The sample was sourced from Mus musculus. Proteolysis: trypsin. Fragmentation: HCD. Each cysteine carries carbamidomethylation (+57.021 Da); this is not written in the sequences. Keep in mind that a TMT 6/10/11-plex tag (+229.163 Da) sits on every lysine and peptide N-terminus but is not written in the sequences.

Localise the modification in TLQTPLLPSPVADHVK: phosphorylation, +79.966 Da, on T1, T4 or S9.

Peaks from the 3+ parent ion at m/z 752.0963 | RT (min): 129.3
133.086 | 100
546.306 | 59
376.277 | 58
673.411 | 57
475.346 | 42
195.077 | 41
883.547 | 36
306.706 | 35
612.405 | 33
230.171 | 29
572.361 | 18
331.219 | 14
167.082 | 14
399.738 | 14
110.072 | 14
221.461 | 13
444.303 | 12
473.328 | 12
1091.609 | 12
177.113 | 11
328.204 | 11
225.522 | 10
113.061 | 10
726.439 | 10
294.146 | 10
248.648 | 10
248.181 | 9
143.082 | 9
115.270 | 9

The modified site is S9, giving TLQTPLLPS[Phospho]PVADHVK. b(4) at 673.411 and b(6) at 883.547 can be matched with the modification on S9, but not with it on T4. On the basis of b(3) at 572.361, b(4) at 673.411 and b(6) at 883.547, the site that fits is S9, not T1.

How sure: confident
Peak annotations:
- 376.277: y(1)
- 475.346: y(2)
- 612.405: y(3)
- 306.706: y(3)²⁺
- 399.738: y(5)²⁺
- 331.219: b(1)
- 444.303: b(2)
- 572.361: b(3)
- 673.411: b(4)
- 883.547: b(6)
- 110.072: imm(H)
- 230.171: whole tag